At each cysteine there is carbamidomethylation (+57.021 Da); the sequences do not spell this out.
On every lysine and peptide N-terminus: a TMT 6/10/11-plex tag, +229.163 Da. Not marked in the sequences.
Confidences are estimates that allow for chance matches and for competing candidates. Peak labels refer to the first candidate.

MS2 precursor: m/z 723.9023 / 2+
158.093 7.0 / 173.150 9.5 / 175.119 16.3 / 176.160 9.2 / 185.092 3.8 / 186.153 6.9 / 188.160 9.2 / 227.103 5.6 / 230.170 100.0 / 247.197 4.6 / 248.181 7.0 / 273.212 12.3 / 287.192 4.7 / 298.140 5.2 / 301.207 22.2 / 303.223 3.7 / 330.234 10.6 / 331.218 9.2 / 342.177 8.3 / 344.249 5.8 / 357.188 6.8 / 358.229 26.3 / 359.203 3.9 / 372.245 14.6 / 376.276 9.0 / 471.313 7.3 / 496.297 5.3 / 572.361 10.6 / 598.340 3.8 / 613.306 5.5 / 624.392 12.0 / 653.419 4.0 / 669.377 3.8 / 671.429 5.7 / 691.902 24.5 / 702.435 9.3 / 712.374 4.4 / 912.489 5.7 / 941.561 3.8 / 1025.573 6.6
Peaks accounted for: 158.093: y1-NH3 | 175.119: y1 | 230.170: cleaved tag | 330.234: a1 | 342.177: y3-NH3 | 358.229: b1 | 359.203: y3 | 471.313: b2 | 572.361: b3 | 613.306: y7-CH4SO | 653.419: b4-H2O | 671.429: b4 | 691.902: prec-CH4SO++ | 712.374: y8-CH4SO | 912.489: y10-CH4SO | 941.561: b8 | 1025.573: y11-CH4SO
Rank 1: QLTVVGGGM(+15.99)PSR, very high, 99%
Modified residues: oxidation on M9
Monoisotopic mass: 1445.7863 Da
Precursor mass error: +2.6 ppm
Backbone bonds with an ion: 7 of 11
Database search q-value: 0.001
Measured neutral mass: 1445.790 Da
Order not shown by the fragments: V5-G8, P10-S11

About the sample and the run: Sample from Emiliania huxleyi. For digestion, trypsin was used. Acquired on Q Exactive HF with HCD.